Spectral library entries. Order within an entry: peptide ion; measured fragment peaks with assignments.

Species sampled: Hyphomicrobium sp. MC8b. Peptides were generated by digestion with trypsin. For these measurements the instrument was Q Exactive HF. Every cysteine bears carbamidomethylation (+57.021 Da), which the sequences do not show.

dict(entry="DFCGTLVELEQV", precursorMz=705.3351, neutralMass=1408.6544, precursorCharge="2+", data=[(101.071, 24, "imm. Q"), (102.055, 40, "imm. E"), (118.086, 20, "y1"), (120.081, 21, "imm. F"), (129.066, 22), (129.102, 4), (133.043, 42, "imm. C(cam)"), (147.076, 4), (165.102, 4), (175.087, 4), (183.113, 43), (185.165, 8), (197.128, 19), (212.103, 8), (212.364, 8), (213.160, 8), (215.139, 32), (218.059, 9), (225.123, 17), (228.109, 4), (228.134, 100, "y2-H2O"), (229.118, 100, "y2-NH3"), (229.143, 4), (235.108, 67, "a2"), (240.098, 63), (243.134, 35), (246.144, 24, "y2"), (254.149, 11), (258.108, 17), (263.102, 15, "b2"), (280.129, 9), (294.144, 11), (301.096, 34, "CGT-H2O internal"), (302.113, 4), (308.106, 13), (319.106, 18, "CGT internal"), (332.125, 4), (340.150, 23), (342.203, 14, "LVE internal"), (354.165, 7, "ELE-H2O internal"), (357.176, 7, "y3-H2O"), (358.160, 15, "y3-NH3"), (371.192, 11, "LEQ internal"), (372.176, 4, "ELE internal"), (389.147, 5), (414.181, 13), (423.132, 15, "b3"), (432.189, 6, "CGTL internal"), (448.164, 9), (471.241, 4, "y4-NH3"), (513.247, 4), (516.230, 4), (531.265, 7), (563.191, 24, "b5-H2O"), (581.201, 10, "b5"), (642.289, 5), (648.279, 11), (649.274, 4), (660.305, 4), (676.275, 21, "b6-H2O"), (694.285, 12, "b6"), (775.340, 11, "b7-H2O"), (793.352, 10, "b7"), (922.386, 7, "b8")])
Confidence: confident, 99%

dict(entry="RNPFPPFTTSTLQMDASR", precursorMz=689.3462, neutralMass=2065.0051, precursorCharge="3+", data=[(147.113, 8), (158.093, 7, "y1-NH3"), (169.134, 7), (171.076, 7), (171.113, 9), (175.120, 44, "y1"), (181.061, 9), (183.149, 9), (185.092, 7), (185.128, 8), (186.125, 8), (187.144, 9, "TL-CO internal"), (199.109, 7), (201.123, 14), (211.144, 9), (215.139, 15, "TL internal"), (216.098, 24, "y4-NH3^2"), (217.135, 8), (229.118, 8), (239.115, 6), (242.150, 9, "LQ internal"), (244.143, 28, "y2-H2O"), (245.127, 7, "y2-NH3"), (258.140, 30, "b4^2"), (271.152, 28, "b2"), (287.136, 7), (305.098, 7), (306.667, 44, "b5^2"), (318.182, 16), (328.166, 7), (333.189, 44, "y3"), (343.208, 15), (355.195, 19, "b6^2"), (448.215, 19, "y4"), (479.255, 8, "b8^2"), (487.277, 34, "a4"), (515.273, 100, "b4"), (579.255, 38, "y5"), (658.400, 17), (661.390, 23), (696.315, 8), (707.314, 53, "y6"), (795.389, 7), (820.395, 26, "y7"), (825.290, 8), (828.452, 26, "a7"), (856.449, 33, "b7"), (905.441, 9), (906.450, 32), (907.453, 36), (921.440, 29, "y8"), (929.491, 7), (939.483, 9, "b8-H2O"), (972.377, 21), (1008.491, 27, "y9"), (1009.473, 8), (1086.410, 29), (1109.523, 15, "y10"), (1135.566, 8), (1218.636, 9), (1223.512, 11), (1228.589, 8), (1229.627, 6), (1324.525, 8)])
Confidence: fairly confident, 90%